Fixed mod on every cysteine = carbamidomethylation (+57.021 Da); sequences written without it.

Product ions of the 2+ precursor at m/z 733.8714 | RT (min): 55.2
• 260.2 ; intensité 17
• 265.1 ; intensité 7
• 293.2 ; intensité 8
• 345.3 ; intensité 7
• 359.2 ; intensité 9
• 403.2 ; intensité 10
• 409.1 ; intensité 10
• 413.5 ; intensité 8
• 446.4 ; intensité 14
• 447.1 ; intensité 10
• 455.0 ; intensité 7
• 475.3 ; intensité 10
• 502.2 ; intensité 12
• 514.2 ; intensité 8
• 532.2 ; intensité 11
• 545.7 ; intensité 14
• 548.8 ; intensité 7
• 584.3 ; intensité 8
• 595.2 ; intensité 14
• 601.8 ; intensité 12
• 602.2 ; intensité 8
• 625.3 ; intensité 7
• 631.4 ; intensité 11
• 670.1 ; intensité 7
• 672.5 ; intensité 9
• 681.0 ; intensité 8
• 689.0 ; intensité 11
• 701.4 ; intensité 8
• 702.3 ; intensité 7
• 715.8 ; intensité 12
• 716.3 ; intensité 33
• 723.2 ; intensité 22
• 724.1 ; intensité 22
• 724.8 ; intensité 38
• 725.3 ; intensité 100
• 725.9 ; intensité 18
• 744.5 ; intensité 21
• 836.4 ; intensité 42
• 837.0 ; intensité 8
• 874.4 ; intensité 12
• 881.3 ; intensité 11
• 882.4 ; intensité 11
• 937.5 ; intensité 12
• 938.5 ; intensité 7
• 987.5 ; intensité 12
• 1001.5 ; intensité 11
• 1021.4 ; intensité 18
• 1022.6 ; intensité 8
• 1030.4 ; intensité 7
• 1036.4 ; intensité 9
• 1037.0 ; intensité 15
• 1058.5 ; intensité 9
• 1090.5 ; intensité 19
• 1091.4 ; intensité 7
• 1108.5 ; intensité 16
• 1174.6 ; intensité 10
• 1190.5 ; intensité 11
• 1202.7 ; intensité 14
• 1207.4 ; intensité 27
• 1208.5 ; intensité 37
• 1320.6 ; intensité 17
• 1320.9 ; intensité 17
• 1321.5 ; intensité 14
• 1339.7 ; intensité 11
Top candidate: RCNYELGQSVLK
Assignment confidence: 0.99
Modified residues: only the fixed ones
Elemental formula: C62H103N19O20S
Error: -4.4 ppm
Intensity explained: 39%
Stretches of unproven order: R1-N3, Y4-E5, G7-Q8
Marked peaks: 260.2 (y2), 359.2 (y3), 403.2 (a3), 446.4 (y4), 631.4 (y6), 723.2 (b5), 725.3 (p-18^2), 744.5 (y7), 836.4 (b6), 1021.4 (b8), 1022.6 (b8+i), 1036.4 (y9), 1090.5 (b9-18), 1108.5 (b9), 1190.5 (b10-17), 1207.4 (b10), 1320.6 (b11)

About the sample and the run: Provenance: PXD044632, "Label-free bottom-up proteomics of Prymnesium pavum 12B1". The sample under study is from Prymnesium parvum. Sample conditions: strain: 12B1; material: lyophilized cell pellet; extract: tryptic peptides (urea/SDS lysate). The proteins were cleaved with trypsin. Run on Orbitrap Fusion, fragmented with CID. The fragment scans are low resolution (about ±0.5 m/z).